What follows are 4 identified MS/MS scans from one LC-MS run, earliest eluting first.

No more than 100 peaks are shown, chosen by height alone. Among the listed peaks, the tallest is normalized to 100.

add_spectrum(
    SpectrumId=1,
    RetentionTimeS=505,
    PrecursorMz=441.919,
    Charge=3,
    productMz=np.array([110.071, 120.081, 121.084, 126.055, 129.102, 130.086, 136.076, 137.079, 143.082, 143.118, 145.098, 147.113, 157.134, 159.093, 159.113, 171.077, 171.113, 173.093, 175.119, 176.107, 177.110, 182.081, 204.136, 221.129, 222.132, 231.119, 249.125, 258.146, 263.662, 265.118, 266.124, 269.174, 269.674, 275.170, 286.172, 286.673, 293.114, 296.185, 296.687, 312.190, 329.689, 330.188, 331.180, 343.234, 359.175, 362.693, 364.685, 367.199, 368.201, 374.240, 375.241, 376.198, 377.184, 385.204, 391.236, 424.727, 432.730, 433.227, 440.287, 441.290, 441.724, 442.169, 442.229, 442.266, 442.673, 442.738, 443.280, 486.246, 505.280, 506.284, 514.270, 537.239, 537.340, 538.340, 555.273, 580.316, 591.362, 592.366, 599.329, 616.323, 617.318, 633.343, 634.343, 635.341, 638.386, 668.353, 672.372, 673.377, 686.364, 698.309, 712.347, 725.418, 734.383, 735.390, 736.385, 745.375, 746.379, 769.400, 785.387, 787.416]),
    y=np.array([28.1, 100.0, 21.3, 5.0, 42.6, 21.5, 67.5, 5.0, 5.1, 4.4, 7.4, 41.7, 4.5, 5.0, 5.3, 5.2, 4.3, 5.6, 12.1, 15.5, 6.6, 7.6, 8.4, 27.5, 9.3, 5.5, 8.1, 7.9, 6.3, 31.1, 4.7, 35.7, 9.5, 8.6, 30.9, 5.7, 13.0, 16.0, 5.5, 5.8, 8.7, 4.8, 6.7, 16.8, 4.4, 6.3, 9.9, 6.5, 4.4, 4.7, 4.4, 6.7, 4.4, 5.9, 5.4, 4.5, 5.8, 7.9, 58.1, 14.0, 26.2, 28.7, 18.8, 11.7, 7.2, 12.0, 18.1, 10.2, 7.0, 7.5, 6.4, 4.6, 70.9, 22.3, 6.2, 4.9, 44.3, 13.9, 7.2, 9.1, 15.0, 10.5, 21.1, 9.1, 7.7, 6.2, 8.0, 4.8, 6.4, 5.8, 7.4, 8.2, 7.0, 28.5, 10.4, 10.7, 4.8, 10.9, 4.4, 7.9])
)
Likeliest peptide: KHGYLSTPPPVK (99%)
Molecular formula: C62H98N16O16 | Cleavages seen: 7 of 11 | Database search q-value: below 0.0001 | Residues the ladder does not order: K1-Y4, P10-V11
Marked peaks: 147.113 y1, 343.234 y3, 440.287 y4, 537.340 y5, 269.174 y5²⁺, 638.386 y6, 725.418 y7, 486.246 b4, 599.329 b5, 686.364 b6, 787.416 b7, 129.102 y1-H2O, 130.086 y1-NH3, 668.353 b6-H2O, 769.400 b7-H2O, 385.204 b7-H2O²⁺, 580.316 b11-H2O²⁺, 391.236 internal PPPV, 110.071 H immonium, 136.076 Y immonium, 137.079 Y immonium+i, 269.674 y5²⁺+i, 441.290 y4+i, 538.340 y5+i

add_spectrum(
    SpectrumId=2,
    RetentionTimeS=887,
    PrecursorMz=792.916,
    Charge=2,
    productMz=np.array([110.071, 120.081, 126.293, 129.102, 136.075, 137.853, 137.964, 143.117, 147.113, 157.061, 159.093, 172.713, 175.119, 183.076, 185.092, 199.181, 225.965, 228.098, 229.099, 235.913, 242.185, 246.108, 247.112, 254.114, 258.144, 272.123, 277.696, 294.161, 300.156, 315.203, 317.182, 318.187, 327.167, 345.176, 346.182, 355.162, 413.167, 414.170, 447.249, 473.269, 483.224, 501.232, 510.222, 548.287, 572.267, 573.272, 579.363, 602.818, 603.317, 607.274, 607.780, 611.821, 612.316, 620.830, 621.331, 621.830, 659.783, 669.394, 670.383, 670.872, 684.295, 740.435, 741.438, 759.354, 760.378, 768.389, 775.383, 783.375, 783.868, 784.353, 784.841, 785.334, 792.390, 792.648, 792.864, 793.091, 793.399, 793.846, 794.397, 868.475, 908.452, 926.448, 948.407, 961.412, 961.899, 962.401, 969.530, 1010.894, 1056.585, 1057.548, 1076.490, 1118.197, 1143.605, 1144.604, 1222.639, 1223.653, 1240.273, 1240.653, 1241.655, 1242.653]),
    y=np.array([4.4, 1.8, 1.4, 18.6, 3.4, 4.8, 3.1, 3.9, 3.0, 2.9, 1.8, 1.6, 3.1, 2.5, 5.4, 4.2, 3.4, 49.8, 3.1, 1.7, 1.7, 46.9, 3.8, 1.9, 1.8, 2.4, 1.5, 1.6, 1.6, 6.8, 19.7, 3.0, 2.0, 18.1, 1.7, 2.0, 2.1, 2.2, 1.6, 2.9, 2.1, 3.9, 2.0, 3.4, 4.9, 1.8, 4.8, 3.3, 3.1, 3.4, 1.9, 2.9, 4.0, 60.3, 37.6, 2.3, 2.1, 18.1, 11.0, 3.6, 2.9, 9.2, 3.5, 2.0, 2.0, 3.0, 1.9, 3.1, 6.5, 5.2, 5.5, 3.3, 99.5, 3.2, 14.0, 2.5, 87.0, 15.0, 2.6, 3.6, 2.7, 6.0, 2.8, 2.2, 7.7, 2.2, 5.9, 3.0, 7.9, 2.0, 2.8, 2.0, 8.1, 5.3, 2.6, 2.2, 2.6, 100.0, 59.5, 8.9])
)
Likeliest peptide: SSAVPSSTQAPVSAPAK (99%)
Molecular formula: C67H113N19O25 | Cleavages seen: 9 of 16 | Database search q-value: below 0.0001 | Residues the ladder does not order: S1-A3, T8-Q9, P11-V12, S13-A14, P15-A16
Marked peaks: 147.113 y1, 315.203 y3, 473.269 y5, 669.394 y7, 740.435 y8, 969.530 y10, 1143.605 y12, 1240.653 y13, 620.830 y13²⁺, 246.108 b3, 345.176 b4, 129.102 y1-H2O, 1222.639 y13-H2O, 611.821 y13-H2O²⁺, 612.316 y13-NH3²⁺, 157.061 b2-H2O, 228.098 b3-H2O, 327.167 b4-H2O, 317.182 a4, 185.092 internal PS, 254.114 internal PSS-H2O, 258.144 internal SAV, 272.123 internal PSS, 501.232 internal PSSTQ, 572.267 internal PSSTQA, 229.099 b3-H2O+i, 247.112 b3+i, 318.187 a4+i, 346.182 b4+i, 573.272 internal PSSTQA+i, 621.331 y13²⁺+i, 621.830 y13²⁺+2i, 741.438 y8+i, 1144.604 y12+i, 1223.653 y13-H2O+i, 1241.655 y13+i, 1242.653 y13+2i

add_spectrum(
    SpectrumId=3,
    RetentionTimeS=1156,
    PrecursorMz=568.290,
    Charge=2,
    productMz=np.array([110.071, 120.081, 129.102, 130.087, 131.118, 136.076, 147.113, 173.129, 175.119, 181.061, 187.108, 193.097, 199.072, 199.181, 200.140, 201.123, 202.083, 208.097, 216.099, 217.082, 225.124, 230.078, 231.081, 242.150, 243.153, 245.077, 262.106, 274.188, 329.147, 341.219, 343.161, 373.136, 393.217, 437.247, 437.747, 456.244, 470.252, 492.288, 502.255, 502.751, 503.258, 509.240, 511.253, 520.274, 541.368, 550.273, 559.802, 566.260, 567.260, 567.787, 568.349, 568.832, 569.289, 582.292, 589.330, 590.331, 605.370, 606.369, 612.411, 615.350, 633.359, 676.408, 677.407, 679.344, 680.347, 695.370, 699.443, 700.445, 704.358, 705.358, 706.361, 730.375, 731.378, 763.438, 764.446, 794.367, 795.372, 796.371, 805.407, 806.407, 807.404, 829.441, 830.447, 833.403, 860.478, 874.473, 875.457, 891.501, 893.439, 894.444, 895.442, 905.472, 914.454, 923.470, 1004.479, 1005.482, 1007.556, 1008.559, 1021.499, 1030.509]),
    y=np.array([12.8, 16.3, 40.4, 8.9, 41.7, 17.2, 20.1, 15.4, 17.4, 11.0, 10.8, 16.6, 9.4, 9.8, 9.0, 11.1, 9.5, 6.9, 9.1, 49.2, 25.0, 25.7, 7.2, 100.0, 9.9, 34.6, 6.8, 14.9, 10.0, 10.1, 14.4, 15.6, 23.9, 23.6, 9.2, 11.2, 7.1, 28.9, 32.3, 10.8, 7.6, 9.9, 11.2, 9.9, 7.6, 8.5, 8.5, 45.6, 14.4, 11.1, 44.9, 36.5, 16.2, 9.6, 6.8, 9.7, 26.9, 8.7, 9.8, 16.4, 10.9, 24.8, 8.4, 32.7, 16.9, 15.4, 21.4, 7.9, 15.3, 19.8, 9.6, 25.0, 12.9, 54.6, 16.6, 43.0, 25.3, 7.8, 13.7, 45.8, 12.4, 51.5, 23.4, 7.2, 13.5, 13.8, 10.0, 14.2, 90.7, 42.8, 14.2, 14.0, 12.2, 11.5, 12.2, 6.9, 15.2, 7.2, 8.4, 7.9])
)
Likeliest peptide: DEQSALVM[Oxidation]VK (99%)
Molecular formula: C47H82N12O18S | Cleavages seen: 7 of 9 | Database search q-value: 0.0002 | Residues the ladder does not order: D1-E2, M8-V9
Marked peaks: 147.113 y1, 393.217 y3, 492.288 y4, 605.370 y5, 676.408 y6, 763.438 y7, 891.501 y8, 245.077 b2, 373.136 b3, 129.102 y1-H2O, 130.087 y1-NH3, 541.368 y5-CH4SO, 612.411 y6-CH4SO, 699.443 y7-CH4SO, 874.473 y8-NH3, 437.247 y8-H2O²⁺, 502.255 y9-NH3²⁺, 217.082 a2, 437.747 y8-H2O²⁺+i, 606.369 y5+i, 677.407 y6+i, 700.445 y7-CH4SO+i, 764.446 y7+i

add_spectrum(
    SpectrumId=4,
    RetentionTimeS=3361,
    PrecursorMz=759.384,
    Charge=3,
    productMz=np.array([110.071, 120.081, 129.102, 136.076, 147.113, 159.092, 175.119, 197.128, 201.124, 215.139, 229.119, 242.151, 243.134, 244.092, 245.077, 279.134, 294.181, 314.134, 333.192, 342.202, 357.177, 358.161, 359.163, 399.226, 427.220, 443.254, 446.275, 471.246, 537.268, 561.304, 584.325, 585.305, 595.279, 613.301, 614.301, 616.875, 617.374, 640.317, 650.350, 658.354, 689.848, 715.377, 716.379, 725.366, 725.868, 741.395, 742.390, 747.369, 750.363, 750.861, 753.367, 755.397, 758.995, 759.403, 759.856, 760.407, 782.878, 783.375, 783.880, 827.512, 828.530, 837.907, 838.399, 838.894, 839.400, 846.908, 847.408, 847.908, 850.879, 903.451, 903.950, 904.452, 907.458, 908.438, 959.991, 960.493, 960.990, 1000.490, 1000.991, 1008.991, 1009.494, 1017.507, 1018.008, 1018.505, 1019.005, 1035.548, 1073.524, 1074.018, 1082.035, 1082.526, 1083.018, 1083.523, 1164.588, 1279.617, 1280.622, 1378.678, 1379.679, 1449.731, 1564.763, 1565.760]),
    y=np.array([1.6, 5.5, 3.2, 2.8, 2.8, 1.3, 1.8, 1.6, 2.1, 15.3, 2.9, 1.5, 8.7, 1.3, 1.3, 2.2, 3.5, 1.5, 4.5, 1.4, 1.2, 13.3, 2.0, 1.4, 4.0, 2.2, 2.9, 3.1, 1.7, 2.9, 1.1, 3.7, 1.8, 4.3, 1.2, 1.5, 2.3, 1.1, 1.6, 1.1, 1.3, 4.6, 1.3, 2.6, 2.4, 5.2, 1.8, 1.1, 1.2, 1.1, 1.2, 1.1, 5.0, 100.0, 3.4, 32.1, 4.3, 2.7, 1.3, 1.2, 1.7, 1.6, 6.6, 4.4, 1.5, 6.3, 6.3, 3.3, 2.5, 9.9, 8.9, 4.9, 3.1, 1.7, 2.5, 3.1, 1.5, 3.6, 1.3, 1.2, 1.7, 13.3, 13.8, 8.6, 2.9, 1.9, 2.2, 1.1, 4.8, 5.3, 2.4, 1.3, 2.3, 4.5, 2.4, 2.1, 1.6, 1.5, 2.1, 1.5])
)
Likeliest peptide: LEDLLQDAVDEKEQLNEFK (99%)
Molecular formula: C99H158N24O37 | Cleavages seen: 16 of 18 | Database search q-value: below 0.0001 | Residues the ladder does not order: E13-Q14, N16-E17
Marked peaks: 147.113 y1, 294.181 y2, 537.268 y4, 650.350 y5, 907.458 y7, 1035.548 y8, 1164.588 y9, 1279.617 y10, 640.317 y10²⁺, 1378.678 y11, 689.848 y11²⁺, 1449.731 y12, 725.366 y12²⁺, 1564.763 y13, 782.878 y13²⁺, 846.908 y14²⁺, 903.451 y15²⁺, 959.991 y16²⁺, 1017.507 y17²⁺, 1082.035 y18²⁺, 243.134 b2, 358.161 b3, 471.246 b4, 584.325 b5, 129.102 y1-H2O, 837.907 y14-H2O²⁺, 838.399 y14-NH3²⁺, 1073.524 y18-NH3²⁺, 215.139 a2, 443.254 a4, 201.124 internal DL-CO, 229.119 internal DL, 242.151 internal LQ, 244.092 internal QD, 245.077 internal ED, 342.202 internal DLL, 357.177 internal LQD, 120.081 F immonium, 359.163 b3+i, 725.868 y12²⁺+i, 783.375 y13²⁺+i, 783.880 y13²⁺+2i, 838.894 y14-NH3²⁺+i, 839.400 y14-NH3²⁺+2i, 847.408 y14²⁺+i, 847.908 y14²⁺+2i, 903.950 y15²⁺+i, 904.452 y15²⁺+2i, 960.493 y16²⁺+i, 960.990 y16²⁺+2i, 1018.008 y17²⁺+i, 1018.505 y17²⁺+2i, 1019.005 y17²⁺+3i, 1074.018 y18-NH3²⁺+i, 1280.622 y10+i, 1379.679 y11+i, 1565.760 y13+i

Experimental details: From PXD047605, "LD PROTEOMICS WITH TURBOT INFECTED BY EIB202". Sample source (organism): Scophthalmus maximus. Conditions of this sample: material: liver lipid droplets; time: 48 hours post-injection; treatment: PBS injection (control). Peptides were generated by digestion with trypsin. Setup: Q Exactive HF, HCD.